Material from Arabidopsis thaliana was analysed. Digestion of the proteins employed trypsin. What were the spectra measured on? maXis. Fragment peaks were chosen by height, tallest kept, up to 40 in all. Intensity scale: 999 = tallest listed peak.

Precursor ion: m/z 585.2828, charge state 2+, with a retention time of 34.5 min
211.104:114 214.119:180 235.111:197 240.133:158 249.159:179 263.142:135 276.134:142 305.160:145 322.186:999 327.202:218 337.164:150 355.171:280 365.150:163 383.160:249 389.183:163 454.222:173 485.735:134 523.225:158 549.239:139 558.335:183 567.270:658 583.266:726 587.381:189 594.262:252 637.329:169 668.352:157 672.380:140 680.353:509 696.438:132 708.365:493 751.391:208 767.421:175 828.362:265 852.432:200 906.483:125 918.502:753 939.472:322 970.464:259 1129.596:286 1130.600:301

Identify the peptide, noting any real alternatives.
ETSTALGMGFR (very high)

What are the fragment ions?
y2-NH3 at 305.16, y2 at 322.19, y5 at 567.27, y6 at 680.35, y7 at 751.39, y8 at 852.43, y9 at 939.47

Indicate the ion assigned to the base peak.
The peak at m/z 322.186 comes from y2, that is, the last 2 residues (FR), charge 1+.

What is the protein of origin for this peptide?
Translation factor GUF1 homolog, mitochondrial (At5g39900, Q9FLE4), residues 394 to 404 (not unique: other genes encoding it, 2).